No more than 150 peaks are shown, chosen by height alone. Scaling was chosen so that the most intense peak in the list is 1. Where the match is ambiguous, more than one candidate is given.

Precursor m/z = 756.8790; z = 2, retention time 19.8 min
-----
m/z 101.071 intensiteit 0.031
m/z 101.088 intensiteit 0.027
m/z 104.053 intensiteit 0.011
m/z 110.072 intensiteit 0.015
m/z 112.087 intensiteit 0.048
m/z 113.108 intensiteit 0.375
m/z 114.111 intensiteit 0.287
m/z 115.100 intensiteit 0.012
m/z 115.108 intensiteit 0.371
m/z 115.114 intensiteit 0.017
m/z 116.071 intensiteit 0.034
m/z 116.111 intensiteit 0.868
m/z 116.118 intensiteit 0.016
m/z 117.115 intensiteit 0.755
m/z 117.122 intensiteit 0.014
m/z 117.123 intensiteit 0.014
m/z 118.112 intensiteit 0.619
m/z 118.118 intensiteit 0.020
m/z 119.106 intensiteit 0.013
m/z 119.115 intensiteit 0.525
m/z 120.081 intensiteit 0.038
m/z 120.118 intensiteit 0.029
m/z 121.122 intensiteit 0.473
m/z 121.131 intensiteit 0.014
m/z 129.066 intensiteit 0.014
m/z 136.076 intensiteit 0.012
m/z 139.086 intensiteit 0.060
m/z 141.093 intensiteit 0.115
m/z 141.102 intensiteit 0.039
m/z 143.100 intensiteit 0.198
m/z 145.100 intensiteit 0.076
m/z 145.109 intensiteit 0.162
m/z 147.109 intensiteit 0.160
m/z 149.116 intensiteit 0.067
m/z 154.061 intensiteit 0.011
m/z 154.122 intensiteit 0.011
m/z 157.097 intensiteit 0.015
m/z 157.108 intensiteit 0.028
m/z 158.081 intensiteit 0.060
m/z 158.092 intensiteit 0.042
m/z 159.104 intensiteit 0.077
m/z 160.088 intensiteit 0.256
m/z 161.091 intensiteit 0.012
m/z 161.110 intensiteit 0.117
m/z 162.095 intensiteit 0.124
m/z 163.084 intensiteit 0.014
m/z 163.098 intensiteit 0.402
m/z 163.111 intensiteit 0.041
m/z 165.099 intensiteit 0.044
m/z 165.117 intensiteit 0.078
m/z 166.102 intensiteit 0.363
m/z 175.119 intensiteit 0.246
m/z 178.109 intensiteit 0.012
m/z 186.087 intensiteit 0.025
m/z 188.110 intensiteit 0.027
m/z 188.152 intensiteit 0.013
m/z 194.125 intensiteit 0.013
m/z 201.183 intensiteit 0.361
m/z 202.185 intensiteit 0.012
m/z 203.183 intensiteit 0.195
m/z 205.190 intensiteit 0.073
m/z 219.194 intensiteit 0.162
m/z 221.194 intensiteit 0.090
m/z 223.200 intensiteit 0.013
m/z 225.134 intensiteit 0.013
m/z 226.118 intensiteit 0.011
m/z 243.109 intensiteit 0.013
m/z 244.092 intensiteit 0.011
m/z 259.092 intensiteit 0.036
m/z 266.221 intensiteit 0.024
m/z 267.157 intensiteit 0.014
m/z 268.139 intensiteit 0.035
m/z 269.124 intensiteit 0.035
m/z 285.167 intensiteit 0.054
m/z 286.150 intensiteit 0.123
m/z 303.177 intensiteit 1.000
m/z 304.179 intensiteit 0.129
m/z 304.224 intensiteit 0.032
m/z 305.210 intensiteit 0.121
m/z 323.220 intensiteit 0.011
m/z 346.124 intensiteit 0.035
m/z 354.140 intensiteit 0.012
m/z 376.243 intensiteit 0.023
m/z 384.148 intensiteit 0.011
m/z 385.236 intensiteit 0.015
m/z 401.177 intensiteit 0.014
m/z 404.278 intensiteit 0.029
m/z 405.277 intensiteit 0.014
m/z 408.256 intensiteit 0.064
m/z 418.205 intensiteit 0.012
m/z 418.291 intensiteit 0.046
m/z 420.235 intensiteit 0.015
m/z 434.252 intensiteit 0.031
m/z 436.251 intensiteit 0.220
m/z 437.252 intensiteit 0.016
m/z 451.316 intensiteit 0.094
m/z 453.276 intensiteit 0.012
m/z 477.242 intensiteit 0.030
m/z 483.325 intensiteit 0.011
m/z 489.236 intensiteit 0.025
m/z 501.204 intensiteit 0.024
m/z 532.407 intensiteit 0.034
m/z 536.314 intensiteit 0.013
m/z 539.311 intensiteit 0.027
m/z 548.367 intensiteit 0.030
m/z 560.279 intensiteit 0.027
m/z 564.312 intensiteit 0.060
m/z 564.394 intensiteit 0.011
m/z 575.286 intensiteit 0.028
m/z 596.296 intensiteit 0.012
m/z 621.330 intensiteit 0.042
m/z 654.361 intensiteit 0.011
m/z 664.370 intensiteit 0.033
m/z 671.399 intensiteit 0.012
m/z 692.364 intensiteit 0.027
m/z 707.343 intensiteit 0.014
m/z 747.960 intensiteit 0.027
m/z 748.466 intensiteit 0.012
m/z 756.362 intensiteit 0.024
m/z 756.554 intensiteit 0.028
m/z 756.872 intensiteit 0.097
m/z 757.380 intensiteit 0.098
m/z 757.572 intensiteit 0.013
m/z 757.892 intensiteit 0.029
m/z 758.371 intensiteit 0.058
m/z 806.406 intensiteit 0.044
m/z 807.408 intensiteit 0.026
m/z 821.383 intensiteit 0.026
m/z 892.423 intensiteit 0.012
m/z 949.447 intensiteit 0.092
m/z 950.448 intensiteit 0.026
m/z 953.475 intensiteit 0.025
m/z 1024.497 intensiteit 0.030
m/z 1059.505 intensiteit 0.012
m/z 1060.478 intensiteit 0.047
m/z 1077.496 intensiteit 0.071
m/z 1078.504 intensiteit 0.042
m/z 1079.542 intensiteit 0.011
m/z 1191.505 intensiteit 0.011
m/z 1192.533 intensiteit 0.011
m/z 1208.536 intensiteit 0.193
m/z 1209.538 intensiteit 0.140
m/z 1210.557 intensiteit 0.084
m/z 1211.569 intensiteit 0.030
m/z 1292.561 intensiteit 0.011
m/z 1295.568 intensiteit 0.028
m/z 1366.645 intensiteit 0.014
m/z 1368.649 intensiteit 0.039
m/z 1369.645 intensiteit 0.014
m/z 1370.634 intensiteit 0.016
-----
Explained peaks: 101.071 (Imm-Q), 104.053 (Imm-M), 112.087 (Imm-R-17), 113.108 (tag reporter), 114.111 (tag reporter), 115.108 (tag reporter), 115.114 (tag reporter), 116.111 (tag reporter), 116.118 (tag reporter), 117.115 (tag reporter), 117.122 (tag reporter), 118.112 (tag reporter), 118.118 (tag reporter), 119.106 (tag reporter), 119.115 (tag reporter), 120.118 (tag reporter), 121.122 (tag reporter), 157.108 (y1-18), 158.092 (y1-17), 175.119 (y1), 243.109 (internal-GAN), 285.167 (y2-18), 286.150 (y2-17), 303.177 (y2), 304.179 (y2 iso1), 305.210 (whole tag), 401.177 (y3-17), 408.256 (a1), 418.205 (y3), 436.251 (b1), 437.252 (b1 iso1), 489.236 (y4), 536.314 (a2), 560.279 (y5), 564.312 (b2), 621.330 (b3), 664.370 (a4), 692.364 (b4), 707.343 (y6), 756.872 (p^2), 757.380 (p^2 iso1), 806.406 (b5), 807.408 (b5 iso1), 821.383 (y7), 892.423 (y8), 949.447 (y9), 950.448 (y9 iso1), 953.475 (b6), 1024.497 (b7), 1059.505 (y10-18), 1060.478 (y10-17), 1077.496 (y10), 1078.504 (y10 iso1), 1210.557 (b9), 1211.569 (b9 iso1)
Peptide candidates:
- [iTRAQ8plex]-MQGANFAADQR, 0.99
Modified residues: an iTRAQ 8-plex tag on the N-terminus | Molecular formula: C56[13C]7H101N20[15N]O20S | Calculated monoisotopic mass: 1511.7458 Da | Mass error: -1.5 ppm | Bonds covered: 10 of 10 | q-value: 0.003 | Measured neutral mass: 1511.743 Da | Specificity: one end was not made by the enzyme

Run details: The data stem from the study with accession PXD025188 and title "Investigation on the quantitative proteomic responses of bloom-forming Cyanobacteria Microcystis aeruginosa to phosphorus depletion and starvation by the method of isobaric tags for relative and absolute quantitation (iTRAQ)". The sample is from Microcystis aeruginosa. The sample: strain: FACHB-905; material: cells; medium: BG-11 with varied phosphorus; time: 7 days; mixed conditions: phosphorus 5.4 mg/L (2 replicates), 0.054 mg/L (3 replicates), 0 mg/L (3 replicates); fraction: SCX fraction 6. enzyme=trypsin. The spectra come from Q Exactive HF, and fragmentation was by HCD.